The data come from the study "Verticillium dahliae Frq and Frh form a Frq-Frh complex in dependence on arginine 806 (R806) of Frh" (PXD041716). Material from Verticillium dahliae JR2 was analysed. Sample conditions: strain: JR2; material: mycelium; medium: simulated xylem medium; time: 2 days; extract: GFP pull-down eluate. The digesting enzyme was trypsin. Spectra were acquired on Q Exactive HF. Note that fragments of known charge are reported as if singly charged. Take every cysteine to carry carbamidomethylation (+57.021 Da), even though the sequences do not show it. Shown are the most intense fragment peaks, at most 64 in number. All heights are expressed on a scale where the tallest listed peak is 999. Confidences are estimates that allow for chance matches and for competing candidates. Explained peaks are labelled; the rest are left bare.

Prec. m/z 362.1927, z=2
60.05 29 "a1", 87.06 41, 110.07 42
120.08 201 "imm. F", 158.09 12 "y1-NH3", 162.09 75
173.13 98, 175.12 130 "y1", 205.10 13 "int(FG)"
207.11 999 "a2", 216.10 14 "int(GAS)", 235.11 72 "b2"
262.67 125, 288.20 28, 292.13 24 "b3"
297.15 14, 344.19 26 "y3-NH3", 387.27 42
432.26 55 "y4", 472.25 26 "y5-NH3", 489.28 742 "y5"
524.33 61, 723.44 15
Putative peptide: SFGASVR
Reliability: 90%
Molecular formula: C31H50N10O10
Error: -0.4 ppm
Matched intensity: 81%
Bond coverage: 3 of 6
Source protein: 60S ribosomal protein L33-A (BJF96_g4705, A0AA45ALP8)
Residues: 95-101
Species: Verticillium dahliae
Stretches of unproven order: S1-F2, A4-V6